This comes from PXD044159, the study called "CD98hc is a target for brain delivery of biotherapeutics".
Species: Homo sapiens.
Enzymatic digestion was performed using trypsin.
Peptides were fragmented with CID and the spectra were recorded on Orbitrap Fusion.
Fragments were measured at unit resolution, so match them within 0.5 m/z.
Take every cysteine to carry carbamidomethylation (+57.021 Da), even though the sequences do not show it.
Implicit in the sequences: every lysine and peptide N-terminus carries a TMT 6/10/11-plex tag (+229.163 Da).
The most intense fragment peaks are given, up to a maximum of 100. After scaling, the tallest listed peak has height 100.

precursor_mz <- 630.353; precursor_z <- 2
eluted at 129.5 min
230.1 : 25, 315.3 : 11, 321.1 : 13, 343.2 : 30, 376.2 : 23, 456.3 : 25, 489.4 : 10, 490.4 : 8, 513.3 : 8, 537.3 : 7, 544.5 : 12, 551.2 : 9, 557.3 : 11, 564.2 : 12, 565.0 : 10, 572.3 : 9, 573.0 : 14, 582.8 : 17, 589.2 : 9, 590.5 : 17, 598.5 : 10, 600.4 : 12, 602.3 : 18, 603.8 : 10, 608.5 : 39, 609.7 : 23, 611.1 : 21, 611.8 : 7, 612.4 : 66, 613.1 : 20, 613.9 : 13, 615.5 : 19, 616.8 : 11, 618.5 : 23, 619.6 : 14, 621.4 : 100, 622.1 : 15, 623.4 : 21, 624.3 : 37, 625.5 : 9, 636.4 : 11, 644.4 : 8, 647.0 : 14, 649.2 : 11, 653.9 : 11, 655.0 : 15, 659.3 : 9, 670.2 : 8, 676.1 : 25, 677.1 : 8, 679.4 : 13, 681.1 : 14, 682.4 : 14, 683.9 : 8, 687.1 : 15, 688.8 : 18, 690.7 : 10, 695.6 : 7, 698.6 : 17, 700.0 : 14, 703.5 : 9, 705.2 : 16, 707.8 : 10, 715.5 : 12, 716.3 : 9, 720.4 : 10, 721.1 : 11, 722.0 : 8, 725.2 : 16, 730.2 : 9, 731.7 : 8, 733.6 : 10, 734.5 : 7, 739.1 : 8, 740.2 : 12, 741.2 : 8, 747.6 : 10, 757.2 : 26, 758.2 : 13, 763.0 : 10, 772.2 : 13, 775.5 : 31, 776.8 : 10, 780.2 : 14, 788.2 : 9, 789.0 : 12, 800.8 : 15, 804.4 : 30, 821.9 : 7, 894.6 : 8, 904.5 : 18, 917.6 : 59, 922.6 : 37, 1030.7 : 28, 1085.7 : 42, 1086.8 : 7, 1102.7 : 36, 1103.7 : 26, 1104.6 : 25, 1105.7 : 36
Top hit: LLTMSFYR
Estimated probability: 99%
Formula: C56[13C]4H95N12[15N]O14S
Calculated monoisotopic mass: 1258.6947 Da
Matched intensity: 25%
Bond coverage: 7 of 7
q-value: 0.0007
Protein: Phospholipase D2 (PLD2, O14939)
Organism: Homo sapiens
Order not fixed by the main ion series: none
Peaks accounted for: a1 315.3, b1 343.2, b2 456.3, b3 557.3, y4 572.3, parent-H2O++ 621.4, y5 703.5, b5 775.5, y6 804.4, b6-H2O 904.5, y7 917.6, b6 922.6, b7 1085.7, b7 isotope 1086.8